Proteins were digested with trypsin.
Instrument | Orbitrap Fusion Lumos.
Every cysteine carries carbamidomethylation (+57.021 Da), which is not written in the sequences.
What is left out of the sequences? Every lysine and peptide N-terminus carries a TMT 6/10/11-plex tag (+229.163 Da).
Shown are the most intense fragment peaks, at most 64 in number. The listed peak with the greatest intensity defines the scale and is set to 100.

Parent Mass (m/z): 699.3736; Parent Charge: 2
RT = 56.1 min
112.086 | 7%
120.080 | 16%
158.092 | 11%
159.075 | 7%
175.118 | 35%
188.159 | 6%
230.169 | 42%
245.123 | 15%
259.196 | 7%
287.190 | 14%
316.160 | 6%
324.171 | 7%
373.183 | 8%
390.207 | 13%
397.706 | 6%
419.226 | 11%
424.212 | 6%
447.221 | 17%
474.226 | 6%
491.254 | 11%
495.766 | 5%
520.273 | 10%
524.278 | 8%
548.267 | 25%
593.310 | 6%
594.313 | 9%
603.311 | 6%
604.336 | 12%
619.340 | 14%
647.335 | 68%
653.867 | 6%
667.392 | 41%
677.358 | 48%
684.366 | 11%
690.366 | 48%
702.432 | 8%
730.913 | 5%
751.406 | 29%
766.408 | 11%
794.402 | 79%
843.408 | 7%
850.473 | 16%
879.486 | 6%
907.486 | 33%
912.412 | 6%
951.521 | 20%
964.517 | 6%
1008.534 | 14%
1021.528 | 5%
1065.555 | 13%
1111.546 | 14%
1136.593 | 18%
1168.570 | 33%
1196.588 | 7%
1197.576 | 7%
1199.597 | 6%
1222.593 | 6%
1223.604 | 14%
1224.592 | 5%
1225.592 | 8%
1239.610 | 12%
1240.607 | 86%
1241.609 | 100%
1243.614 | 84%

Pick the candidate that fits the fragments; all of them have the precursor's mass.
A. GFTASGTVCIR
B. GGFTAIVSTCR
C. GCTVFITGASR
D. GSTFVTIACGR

C. Count the b and y ions that match: 3 for A, 3 for B, 17 for C and 3 for D.

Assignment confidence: 0.99
Interpreted peaks: y1+ (175.118), y4+ (390.207), y5+ (491.254), y6+ (604.336), y7+ (751.406), y8+ (850.473), y9+ (951.521), y10+ (1111.546), b1+ (287.190), b2+ (447.221), b3+ (548.267), b4+ (647.335), b5+ (794.402), b6+ (907.486), b7+ (1008.534), b8+ (1065.555), b9+ (1136.593), y1-NH3+ (158.092), y2-NH3+ (245.123), y3-NH3+ (316.160), y4-NH3+ (373.183), y5-NH3+ (474.226), a1+ (259.196), a2+ (419.226), a3+ (520.273), a4+ (619.340), a5+ (766.408), a6+ (879.486), precursor-H2O++ (690.366), internal TG (159.075), imm R-NH3 (112.086), imm F (120.080), whole tag (230.169)